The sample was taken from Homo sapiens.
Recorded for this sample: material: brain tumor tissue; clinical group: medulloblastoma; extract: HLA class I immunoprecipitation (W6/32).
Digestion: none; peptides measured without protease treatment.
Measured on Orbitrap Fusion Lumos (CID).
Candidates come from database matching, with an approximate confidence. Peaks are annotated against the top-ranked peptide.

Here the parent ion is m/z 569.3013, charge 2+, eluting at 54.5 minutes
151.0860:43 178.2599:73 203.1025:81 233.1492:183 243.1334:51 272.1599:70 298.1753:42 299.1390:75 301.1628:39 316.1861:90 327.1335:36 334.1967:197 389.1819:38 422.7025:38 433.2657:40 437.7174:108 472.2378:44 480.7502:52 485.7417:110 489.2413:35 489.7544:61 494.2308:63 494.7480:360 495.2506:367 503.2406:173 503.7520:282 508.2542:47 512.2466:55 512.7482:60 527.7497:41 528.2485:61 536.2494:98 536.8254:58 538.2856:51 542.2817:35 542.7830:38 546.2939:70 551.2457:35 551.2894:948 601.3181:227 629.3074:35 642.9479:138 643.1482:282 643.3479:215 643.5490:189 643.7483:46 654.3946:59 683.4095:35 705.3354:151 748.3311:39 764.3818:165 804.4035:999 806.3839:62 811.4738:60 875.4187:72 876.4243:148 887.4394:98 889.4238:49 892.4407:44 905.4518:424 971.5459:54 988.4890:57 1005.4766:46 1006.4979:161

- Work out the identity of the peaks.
  233.1492 is y2; 299.1390 is a2; 316.1861 is y3-H2O; 327.1335 is b2; 334.1967 is y3; 433.2657 is y4; 494.7480 is b8-H2O²⁺; 495.2506 is b8-H2O²⁺+i; 503.7520 is b8²⁺; 683.4095 is y6; 705.3354 is b5; 804.4035 is b6; 811.4738 is y7; 887.4394 is b7-H2O; 905.4518 is b7; 988.4890 is b8-H2O; 1006.4979 is b8

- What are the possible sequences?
  1. YYQHIVTTL, 99%
Probably co-isolated: FPQYPDKEL, charge 2, m/z 568.78; its peaks: 536.2494 is b4; 601.3181 is y5; 748.3311 is b6; 764.3818 is y6; 876.4243 is b7; 892.4407 is y7